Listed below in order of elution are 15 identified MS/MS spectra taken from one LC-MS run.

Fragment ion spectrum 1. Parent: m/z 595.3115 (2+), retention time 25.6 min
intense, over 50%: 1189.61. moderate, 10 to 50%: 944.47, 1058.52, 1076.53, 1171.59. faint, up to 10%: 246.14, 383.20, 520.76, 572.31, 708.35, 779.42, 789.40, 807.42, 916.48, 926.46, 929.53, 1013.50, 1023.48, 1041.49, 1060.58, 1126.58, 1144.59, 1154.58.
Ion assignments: 246.14 [y2 +NL], 383.20 [y3 +H], 929.53 [y7], 1060.58 [y8 +M], 708.35 [b5], 807.42 [b6 +V], 944.47 [b7 +H], 1058.52 [b8 +N], 789.40 [b6-H2O], 926.46 [b7-H2O], 1041.49 [b8-NH3], 520.76 [b8-H2O++], 779.42 [a6], 916.48 [a7], 1189.61 [precursor]
Peptide call: EMYRKVHNL
Assignment confidence: 99%
Formula: C52H84N16O14S; Monoisotopic mass: 1188.6074 Da; Precursor mass error: +0.9 ppm; Intensity explained: 76%; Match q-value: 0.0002

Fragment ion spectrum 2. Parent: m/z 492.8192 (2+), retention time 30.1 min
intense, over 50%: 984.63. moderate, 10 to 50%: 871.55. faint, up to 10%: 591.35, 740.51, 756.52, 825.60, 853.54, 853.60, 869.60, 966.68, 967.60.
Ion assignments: 756.52 [y6], 869.60 [y7 +L], 853.54 [b7], 984.63 [precursor]
Peptide call: DLIKRARL
Assignment confidence: 90%
Formula: C43H81N15O11; Monoisotopic mass: 983.6240 Da; Precursor mass error: -0.2 ppm; Intensity explained: 74%; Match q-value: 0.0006

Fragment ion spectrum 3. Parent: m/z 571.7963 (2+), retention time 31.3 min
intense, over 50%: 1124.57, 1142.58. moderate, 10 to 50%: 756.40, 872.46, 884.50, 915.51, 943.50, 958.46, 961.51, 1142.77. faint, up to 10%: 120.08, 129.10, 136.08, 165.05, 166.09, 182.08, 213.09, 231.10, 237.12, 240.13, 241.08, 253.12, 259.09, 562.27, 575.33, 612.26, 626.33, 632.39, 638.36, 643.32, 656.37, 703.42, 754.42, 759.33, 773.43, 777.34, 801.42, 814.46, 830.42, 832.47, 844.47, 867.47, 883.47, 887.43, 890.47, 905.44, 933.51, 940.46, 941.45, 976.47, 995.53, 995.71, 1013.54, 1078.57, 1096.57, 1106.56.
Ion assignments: 182.08 [y1 +Y], 253.12 [y2 +A], 643.32 [y5 +RYA], 756.40 [y6 +L], 884.50 [y7 +K], 1013.54 [y8 +E], 259.09 [b2 +EE], 656.37 [b5 +KLR], 890.47 [b7 +YA], 961.51 [b8 +A], 867.47 [y7-NH3], 995.53 [y8-H2O], 241.08 [b2-H2O], 638.36 [b5-H2O], 801.42 [b6-H2O], 872.46 [b7-H2O], 943.50 [b8-H2O], 231.10 [a2], 933.51 [a8], 1142.58 [precursor], 136.08 [immonium Y]
Peptide call: EEKLRYAAY
Assignment confidence: 99%
Formula: C52H79N13O16; Monoisotopic mass: 1141.5768 Da; Precursor mass error: +1.1 ppm; Intensity explained: 45%; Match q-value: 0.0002

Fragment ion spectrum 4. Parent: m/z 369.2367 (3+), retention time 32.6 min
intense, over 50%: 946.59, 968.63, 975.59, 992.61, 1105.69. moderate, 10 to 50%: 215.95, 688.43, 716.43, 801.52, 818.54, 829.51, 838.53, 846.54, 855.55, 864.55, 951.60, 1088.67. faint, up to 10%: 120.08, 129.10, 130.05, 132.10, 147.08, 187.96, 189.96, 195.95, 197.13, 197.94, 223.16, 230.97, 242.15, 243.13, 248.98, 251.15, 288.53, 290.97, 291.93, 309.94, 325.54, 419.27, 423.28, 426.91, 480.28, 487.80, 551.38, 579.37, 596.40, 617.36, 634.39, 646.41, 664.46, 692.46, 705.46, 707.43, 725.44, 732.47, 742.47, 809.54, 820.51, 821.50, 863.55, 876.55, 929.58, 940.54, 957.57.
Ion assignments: 132.10 [y1 +L], 855.55 [y7], 968.63 [y8 +L], 251.15 [b2 +HL], 634.39 [b5 +ARR], 846.54 [b7 +VL], 487.80 [b8++ +Q], 242.15 [y2-H2O], 243.13 [y2-NH3], 838.53 [y7-NH3], 951.60 [y8-NH3], 617.36 [b5-NH3], 716.43 [b6-NH3], 829.51 [b7-NH3], 957.57 [b8-NH3], 223.16 [a2], 818.54 [a7], 1105.69 [precursor]
Peptide call: HLARRVLQL
Assignment confidence: 99%
Formula: C49H88N18O11; Monoisotopic mass: 1104.6880 Da; Precursor mass error: +0.2 ppm; Intensity explained: 43%; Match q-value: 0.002

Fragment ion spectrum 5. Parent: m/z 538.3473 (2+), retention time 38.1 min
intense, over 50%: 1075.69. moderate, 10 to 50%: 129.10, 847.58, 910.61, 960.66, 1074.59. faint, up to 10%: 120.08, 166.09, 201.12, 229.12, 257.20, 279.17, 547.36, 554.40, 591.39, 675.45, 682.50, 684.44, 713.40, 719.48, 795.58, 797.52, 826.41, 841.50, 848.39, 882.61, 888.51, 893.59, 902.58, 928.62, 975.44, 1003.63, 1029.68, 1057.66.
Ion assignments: 166.09 [y1 +F], 279.17 [y2 +L], 591.39 [y5 +KAL], 719.48 [y6 +K], 847.58 [y7 +K], 960.66 [y8 +L], 229.12 [b2 +DL], 684.44 [b6], 797.52 [b7 +L], 910.61 [b8 +L], 201.12 [a2], 882.61 [a8], 1075.69 [precursor], 120.08 [immonium F]
Peptide call: DLKKKALLF
Assignment confidence: 99%
Formula: C52H90N12O12; Monoisotopic mass: 1074.6801 Da; Precursor mass error: -0.1 ppm; Intensity explained: 72%; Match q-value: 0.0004

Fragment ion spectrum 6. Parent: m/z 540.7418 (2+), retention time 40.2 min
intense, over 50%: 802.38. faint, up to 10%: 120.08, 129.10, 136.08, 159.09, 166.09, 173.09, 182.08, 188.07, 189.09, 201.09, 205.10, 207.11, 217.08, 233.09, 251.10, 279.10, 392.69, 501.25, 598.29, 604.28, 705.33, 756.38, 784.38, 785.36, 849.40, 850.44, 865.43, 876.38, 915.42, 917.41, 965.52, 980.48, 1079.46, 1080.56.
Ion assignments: 205.10 [y1 +W], 604.28 [y4 +RNE], 705.33 [y5 +T], 802.38 [y6 +P], 917.41 [y7 +D], 279.10 [b2 +YD], 876.38 [b7], 784.38 [y6-H2O], 785.36 [y6-NH3], 392.69 [y6-H2O++], 251.10 [a2], 598.29 [PTRNE internal], 136.08 [immonium Y], 159.09 [immonium W]
Peptide call: YDPTRNEW
Assignment confidence: 99%
Formula: C48H65N13O16; Monoisotopic mass: 1079.4672 Da; Precursor mass error: +1.7 ppm; Intensity explained: 80%; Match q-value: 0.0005

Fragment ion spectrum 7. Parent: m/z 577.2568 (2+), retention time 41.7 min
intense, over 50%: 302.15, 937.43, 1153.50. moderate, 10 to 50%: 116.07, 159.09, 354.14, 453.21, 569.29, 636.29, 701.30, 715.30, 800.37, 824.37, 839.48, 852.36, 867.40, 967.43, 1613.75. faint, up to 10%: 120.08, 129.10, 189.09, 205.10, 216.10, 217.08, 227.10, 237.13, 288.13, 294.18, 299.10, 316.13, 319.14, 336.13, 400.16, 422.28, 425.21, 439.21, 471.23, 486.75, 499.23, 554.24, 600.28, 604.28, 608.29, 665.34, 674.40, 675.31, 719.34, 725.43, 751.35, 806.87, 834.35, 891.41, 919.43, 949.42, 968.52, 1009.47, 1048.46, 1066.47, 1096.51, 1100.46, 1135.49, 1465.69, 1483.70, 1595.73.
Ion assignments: 205.10 [y1 +W], 302.15 [y2 +P], 439.21 [y3 +H], 554.24 [y4 +D], 701.30 [y5 +F], 800.37 [y6 +V], 937.43 [y7 +H], 1066.47 [y8 +E], 217.08 [b2 +SE], 354.14 [b3 +H], 453.21 [b4 +V], 600.28 [b5 +F], 715.30 [b6 +D], 852.36 [b7 +H], 949.42 [b8 +P], 919.43 [y7-H2O], 1048.46 [y8-H2O], 336.13 [b3-H2O], 834.35 [b7-H2O], 189.09 [a2], 425.21 [a4], 824.37 [a7], 1153.50 [precursor], 237.13 [HV internal], 400.16 [FDH internal], 499.23 [HVFD internal], 120.08 [immonium F], 159.09 [immonium W]
Peptide call: SEHVFDHPW
Assignment confidence: 99%
Formula: C54H68N14O15; Monoisotopic mass: 1152.4989 Da; Precursor mass error: +0.2 ppm; Intensity explained: 68%; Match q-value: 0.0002
Likely interfering peptide: WENGFVKKF [z=2] - 294.18 [y2], 316.13 [b2], 422.28 [y3], 725.43 [y6], 839.48 [y7], 968.52 [y8]

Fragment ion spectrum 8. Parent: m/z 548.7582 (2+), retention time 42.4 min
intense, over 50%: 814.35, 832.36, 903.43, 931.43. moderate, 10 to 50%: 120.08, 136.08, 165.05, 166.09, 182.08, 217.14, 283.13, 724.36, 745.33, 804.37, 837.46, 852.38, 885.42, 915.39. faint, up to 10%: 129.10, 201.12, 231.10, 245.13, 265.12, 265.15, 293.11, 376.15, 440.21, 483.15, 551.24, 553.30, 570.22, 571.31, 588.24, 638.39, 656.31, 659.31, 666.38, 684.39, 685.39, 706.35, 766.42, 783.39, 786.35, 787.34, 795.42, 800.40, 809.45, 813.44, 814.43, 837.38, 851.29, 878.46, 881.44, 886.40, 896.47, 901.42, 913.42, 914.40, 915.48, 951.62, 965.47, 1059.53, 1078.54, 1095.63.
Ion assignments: 166.09 [y1 +F], 265.15 [y2 +V], 852.38 [y7], 965.47 [y8 +I], 245.13 [b2 +MI], 745.33 [b6], 832.36 [b7 +S], 931.43 [b8 +V], 814.35 [b7-H2O], 913.42 [b8-H2O], 914.40 [b8-NH3], 217.14 [a2], 804.37 [a7], 903.43 [a8], 120.08 [immonium F]
Peptide call: MIDRDNSVF
Assignment confidence: 99%
Formula: C46H73N13O16S; Monoisotopic mass: 1095.5019 Da; Precursor mass error: -0.0 ppm; Intensity explained: 53%; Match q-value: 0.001

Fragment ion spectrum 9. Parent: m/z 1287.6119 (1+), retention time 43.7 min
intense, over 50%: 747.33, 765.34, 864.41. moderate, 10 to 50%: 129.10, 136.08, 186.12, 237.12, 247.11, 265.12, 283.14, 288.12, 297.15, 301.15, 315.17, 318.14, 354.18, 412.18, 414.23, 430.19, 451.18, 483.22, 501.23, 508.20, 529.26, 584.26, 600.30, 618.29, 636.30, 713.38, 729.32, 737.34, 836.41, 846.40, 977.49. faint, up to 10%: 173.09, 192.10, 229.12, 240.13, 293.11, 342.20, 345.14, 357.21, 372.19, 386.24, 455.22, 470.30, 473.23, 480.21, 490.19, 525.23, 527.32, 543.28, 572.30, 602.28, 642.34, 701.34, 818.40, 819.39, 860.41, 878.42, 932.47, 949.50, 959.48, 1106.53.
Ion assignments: 265.12 [b2 +YT], 451.18 [b4 +AD], 508.20 [b5 +G], 636.30 [b6 +K], 765.34 [b7 +E], 864.41 [b8 +V], 977.49 [b9 +L], 1106.53 [b10 +E], 293.11 [y2-H2O], 490.19 [b5-H2O], 618.29 [b6-H2O], 747.33 [b7-H2O], 846.40 [b8-H2O], 959.48 [b9-H2O], 237.12 [a2], 480.21 [a5], 737.34 [a7], 836.41 [a8], 949.50 [a9], 173.09 [TA internal], 186.12 [GK internal], 229.12 [EV internal], 288.12 [TAD internal], 297.15 [GKE-H2O internal], 301.15 [DGK internal], 315.17 [GKE internal], 342.20 [EVL internal], 345.14 [TADG internal], 357.21 [KEV internal], 372.19 [ADGK internal], 414.23 [GKEV internal], 430.19 [DGKE internal], 470.30 [KEVL internal], 136.08 [immonium Y]
Peptide call: YTADGKEVLEY
Assignment confidence: 99%
Formula: C58H86N12O21; Monoisotopic mass: 1286.6030 Da; Precursor mass error: +1.2 ppm; Intensity explained: 65%; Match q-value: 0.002

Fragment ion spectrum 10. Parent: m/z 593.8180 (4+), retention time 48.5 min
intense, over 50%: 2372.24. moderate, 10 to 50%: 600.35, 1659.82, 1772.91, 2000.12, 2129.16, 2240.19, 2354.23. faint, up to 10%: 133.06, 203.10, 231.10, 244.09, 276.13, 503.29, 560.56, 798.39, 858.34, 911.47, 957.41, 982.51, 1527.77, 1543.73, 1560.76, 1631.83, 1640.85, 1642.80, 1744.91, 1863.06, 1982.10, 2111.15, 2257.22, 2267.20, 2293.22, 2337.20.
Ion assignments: 503.29 [y4], 600.35 [y5 +P], 1863.06 [y15], 2000.12 [y16 +H], 2129.16 [y17 +E], 2257.22 [y18 +Q], 244.09 [b2 +DQ], 1560.76 [b12], 1659.82 [b13 +V], 1772.91 [b14 +I], 1982.10 [y16-H2O], 2111.15 [y17-H2O], 2240.19 [y18-NH3], 1543.73 [b12-NH3], 1642.80 [b13-NH3], 1631.83 [a13], 1744.91 [a14], 2372.24 [precursor]
Peptide call: DQEHTYRVVRFEVIPQSIR
Assignment confidence: 90%
Formula: C105H166N32O31; Monoisotopic mass: 2371.2397 Da; Precursor mass error: +1.4 ppm; Intensity explained: 78%; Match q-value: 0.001

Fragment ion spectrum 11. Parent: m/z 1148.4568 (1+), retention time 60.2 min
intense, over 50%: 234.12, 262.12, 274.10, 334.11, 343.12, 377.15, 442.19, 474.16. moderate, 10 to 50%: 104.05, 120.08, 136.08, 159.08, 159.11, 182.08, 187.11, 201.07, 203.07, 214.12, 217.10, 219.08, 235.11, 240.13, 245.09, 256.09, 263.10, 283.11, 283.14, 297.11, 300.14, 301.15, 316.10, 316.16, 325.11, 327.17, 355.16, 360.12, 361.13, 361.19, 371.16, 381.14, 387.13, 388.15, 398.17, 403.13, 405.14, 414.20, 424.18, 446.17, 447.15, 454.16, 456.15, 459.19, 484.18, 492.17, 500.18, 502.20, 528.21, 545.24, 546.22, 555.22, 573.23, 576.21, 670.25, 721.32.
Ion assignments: 182.08 [y1 +Y], 297.11 [y2 +D], 219.08 [b2 +MS], 334.11 [b3 +D], 405.14 [b4 +A], 492.17 [b5 +S], 474.16 [b5-H2O], 573.23 [b6-H2O], 377.15 [a4], 256.09 [SDA-H2O internal], 274.10 [SDA internal], 283.14 [SVN-H2O internal], 301.15 [SVN internal], 361.13 [SDAS internal], 361.19 [VNF internal], 104.05 [immonium M], 120.08 [immonium F], 136.08 [immonium Y]
Peptide call: MSDASVNFDY
Assignment confidence: 99%
Formula: C49H69N11O19S; Monoisotopic mass: 1147.4492 Da; Precursor mass error: +0.3 ppm; Intensity explained: 36%; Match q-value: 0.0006

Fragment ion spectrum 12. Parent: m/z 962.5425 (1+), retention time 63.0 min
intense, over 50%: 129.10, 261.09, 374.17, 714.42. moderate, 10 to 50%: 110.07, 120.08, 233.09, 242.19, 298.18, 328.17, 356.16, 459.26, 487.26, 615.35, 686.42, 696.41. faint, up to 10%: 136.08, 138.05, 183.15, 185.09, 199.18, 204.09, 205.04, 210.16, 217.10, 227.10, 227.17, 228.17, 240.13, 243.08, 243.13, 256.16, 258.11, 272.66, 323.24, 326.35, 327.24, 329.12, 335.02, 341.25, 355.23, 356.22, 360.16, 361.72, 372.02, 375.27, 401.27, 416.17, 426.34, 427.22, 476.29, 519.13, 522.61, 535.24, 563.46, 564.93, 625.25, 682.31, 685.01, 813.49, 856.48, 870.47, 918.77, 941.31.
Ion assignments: 476.29 [y4], 261.09 [b2 +EM], 374.17 [b3 +I], 487.26 [b4 +L], 615.35 [b5 +K], 714.42 [b6 +V], 813.49 [b7 +V], 459.26 [y4-NH3], 696.41 [b6-H2O], 233.09 [a2], 686.42 [a6], 199.18 [IL-CO internal], 227.17 [IL internal], 228.17 [KV internal], 242.19 [LK internal], 327.24 [KVV internal], 341.25 [LKV internal]
Peptide call: EMILKVVM
Assignment confidence: 99%
Formula: C43H79N9O11S2; Monoisotopic mass: 961.5340 Da; Precursor mass error: +1.2 ppm; Intensity explained: 52%; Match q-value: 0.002

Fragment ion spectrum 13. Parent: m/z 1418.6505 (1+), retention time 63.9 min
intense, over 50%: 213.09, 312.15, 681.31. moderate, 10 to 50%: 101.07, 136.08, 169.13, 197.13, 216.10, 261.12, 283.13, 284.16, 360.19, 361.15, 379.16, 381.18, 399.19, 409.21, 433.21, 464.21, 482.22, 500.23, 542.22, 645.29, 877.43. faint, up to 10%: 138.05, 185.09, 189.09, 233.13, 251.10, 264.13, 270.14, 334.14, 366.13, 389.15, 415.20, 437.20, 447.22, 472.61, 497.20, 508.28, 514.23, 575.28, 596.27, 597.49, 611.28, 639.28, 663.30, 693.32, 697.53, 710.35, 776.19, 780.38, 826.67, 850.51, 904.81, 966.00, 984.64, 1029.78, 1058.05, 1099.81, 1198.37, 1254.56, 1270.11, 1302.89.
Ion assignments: 283.13 [y2 +TY], 681.31 [y6], 780.38 [y7 +V], 877.43 [y8 +P], 251.10 [b2 +YS], 379.16 [b3 +Q], 542.22 [b4 +Y], 639.28 [b5 +P], 663.30 [y6-H2O], 514.23 [a4], 611.28 [a5], 101.07 [immonium Q], 136.08 [immonium Y]
Peptide call: YSQYPVPDVSTY
Assignment confidence: 99%
Formula: C66H91N13O22; Monoisotopic mass: 1417.6402 Da; Precursor mass error: +2.2 ppm; Intensity explained: 21%; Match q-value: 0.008

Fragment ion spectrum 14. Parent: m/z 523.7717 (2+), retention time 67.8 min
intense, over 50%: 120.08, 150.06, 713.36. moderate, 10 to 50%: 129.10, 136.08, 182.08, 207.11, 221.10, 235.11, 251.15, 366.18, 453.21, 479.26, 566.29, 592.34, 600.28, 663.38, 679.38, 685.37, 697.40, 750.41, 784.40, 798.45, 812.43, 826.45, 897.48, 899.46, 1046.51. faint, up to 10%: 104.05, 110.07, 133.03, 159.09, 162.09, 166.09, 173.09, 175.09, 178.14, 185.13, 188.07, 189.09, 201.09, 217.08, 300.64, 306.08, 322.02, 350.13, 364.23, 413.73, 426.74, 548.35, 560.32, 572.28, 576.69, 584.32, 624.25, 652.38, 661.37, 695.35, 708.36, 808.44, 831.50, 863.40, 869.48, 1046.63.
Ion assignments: 150.06 [y1 +M], 221.10 [y2 +A], 584.32 [y5 +HLL], 697.40 [y6 +I], 812.43 [y7 +D], 899.46 [y8 +S], 235.11 [b2 +FS], 350.13 [b3 +D], 600.28 [b5 +IH], 300.64 [b5++], 713.36 [b6 +L], 826.45 [b7 +L], 413.73 [b7++], 897.48 [b8 +A], 695.35 [b6-H2O], 207.11 [a2], 572.28 [a5], 798.45 [a7], 869.48 [a8], 185.13 [LA internal], 251.15 [IH internal], 364.23 [IHL internal], 366.18 [DIH internal], 453.21 [SDIH internal], 479.26 [DIHL internal], 104.05 [immonium M], 110.07 [immonium H], 120.08 [immonium F]
Peptide call: FSDIHLLAM
Assignment confidence: 99%
Formula: C48H75N11O13S; Monoisotopic mass: 1045.5267 Da; Precursor mass error: +2.1 ppm; Intensity explained: 64%; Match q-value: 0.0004

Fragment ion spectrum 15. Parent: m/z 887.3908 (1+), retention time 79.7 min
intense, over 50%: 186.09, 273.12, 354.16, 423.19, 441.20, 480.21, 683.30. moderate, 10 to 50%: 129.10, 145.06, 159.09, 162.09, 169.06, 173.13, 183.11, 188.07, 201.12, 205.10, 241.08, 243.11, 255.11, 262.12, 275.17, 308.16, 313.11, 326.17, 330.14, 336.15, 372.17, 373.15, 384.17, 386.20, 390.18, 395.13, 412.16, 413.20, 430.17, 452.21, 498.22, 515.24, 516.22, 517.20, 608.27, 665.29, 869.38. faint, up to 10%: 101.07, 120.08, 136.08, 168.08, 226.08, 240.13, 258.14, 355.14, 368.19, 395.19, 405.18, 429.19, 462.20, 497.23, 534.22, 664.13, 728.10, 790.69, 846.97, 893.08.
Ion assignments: 205.10 [y1 +W], 262.12 [y2 +G], 390.18 [y3 +Q], 534.22 [y5 +SG], 241.08 [b2 +[Gln->pyro-Glu]-QE], 354.16 [b3 +L], 441.20 [b4 +S], 498.22 [b5 +G], 683.30 [b7 +QG], 372.17 [y3-H2O], 429.19 [y4-H2O], 430.17 [y4-NH3], 516.22 [y5-H2O], 517.20 [y5-NH3], 423.19 [b4-H2O], 480.21 [b5-H2O], 608.27 [b6-H2O], 665.29 [b7-H2O], 326.17 [a3], 413.20 [a4], 869.38 [precursor-H2O], 145.06 [SG internal], 173.13 [LS-CO internal], 183.11 [LS-H2O internal], 186.09 [GQ internal], 201.12 [LS internal], 240.13 [LSG-H2O internal], 243.11 [GQG internal], 255.11 [SGQ-H2O internal], 258.14 [LSG internal], 273.12 [SGQ internal], 330.14 [SGQG internal], 386.20 [LSGQ internal], 101.07 [immonium Q], 159.09 [immonium W]
Peptide call: [Gln->pyro-Glu]-QELSGQGW
Assignment confidence: 99%
Formula: C39H54N10O14; Monoisotopic mass: 886.3821 Da; Precursor mass error: +1.6 ppm; Intensity explained: 74%; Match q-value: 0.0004

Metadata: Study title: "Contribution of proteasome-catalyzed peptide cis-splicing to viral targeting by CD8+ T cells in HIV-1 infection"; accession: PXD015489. Sample species: Homo sapiens. Cells lysed, HLA-I complexes immunoprecipitated with W6/32, peptides acid-eluted, RP-HPLC fractionated (odd/even pools without beta2-microglobulin), label-free LC-MS/MS on Orbitrap Fusion Lumos with de novo sequencing. Sample conditions: strain: C8166; material: T cell line cells; treatment: uninfected; extract: HLA class I-bound peptides (W6/32 immunoprecipitation). Enzyme field: none; sample not digested. Mass spectrometer used: Orbitrap Fusion Lumos.